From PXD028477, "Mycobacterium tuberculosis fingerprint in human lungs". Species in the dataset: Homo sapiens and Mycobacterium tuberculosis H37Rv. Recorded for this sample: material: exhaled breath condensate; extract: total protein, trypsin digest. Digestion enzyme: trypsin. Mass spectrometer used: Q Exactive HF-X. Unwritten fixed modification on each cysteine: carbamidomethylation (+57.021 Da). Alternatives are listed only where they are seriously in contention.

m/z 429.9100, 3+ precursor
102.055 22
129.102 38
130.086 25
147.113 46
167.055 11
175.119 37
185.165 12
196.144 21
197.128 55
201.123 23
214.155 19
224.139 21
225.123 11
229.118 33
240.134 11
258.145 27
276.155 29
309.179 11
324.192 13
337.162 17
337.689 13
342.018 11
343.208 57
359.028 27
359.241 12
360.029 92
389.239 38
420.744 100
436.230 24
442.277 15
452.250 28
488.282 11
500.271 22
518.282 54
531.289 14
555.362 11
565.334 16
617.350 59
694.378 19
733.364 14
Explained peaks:
| m/z | ion |
|---|---|
| 175.119 | y1 |
| 343.208 | y3 |
| 442.277 | y4 |
| 555.362 | y5 |
| 337.162 | b3 |
| 436.230 | b4 |
| 733.364 | b7 |
| 102.055 | imm E |
ID: AQHVPAELVPAR, very high
Modified residues: none; Calculated mass: 1286.7095 Da; Mass error: -1.0 ppm; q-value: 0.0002; Protein match: Probable copper-exporting P-type ATPase V (ctpV, P9WPS3); Organism: Mycobacterium tuberculosis; Residues whose order the peaks leave open: A1-H3, P5-E7, P10-A11